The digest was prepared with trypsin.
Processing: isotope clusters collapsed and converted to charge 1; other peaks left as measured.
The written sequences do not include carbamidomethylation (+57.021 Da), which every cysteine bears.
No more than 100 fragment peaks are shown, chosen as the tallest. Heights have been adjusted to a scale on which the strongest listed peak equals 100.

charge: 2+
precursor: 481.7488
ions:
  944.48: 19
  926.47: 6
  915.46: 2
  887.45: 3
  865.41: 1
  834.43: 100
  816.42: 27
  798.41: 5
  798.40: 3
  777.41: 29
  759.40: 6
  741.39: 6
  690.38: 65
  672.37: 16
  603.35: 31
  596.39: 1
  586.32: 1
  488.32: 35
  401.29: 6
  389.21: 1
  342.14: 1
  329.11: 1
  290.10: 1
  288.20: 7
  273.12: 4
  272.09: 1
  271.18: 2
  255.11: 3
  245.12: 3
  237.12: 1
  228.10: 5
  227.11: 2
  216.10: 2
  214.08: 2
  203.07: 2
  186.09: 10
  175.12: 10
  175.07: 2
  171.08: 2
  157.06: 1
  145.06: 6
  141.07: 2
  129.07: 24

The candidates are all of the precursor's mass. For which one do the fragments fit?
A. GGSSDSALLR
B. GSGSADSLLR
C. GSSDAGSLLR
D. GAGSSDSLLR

Pick D, GAGSSDSLLR. Matching the b and y ions to the spectrum gives 3 for A, 6 for B, 5 for C and 12 for D.

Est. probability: 99%
Ions assigned:
* 834.43 = y8+
* 690.38 = y6+
* 488.32 = y4+
* 603.35 = y5+
* 777.41 = y7+
* 816.42 = y8-H2O+
* 129.07 = b2+
* 672.37 = y6-H2O+
* 186.09 = b3+
* 175.12 = y1+
* 288.20 = y2+
* 759.40 = y7-H2O+
* 401.29 = y3+
* 145.06 = internal GS
* 273.12 = b4+
* 887.45 = y9-H2O+
* 255.11 = b4-H2O+
* 245.12 = a4+
* 175.07 = internal SS
* 271.18 = y2-NH3+
* 203.07 = internal SD
* 216.10 = internal AGS
* 272.09 = internal SSD-H2O
* 290.10 = internal SSD
* 389.21 = y7++
* 342.14 = b5-H2O+
* 586.32 = y5-NH3+
* 157.06 = internal SS-H2O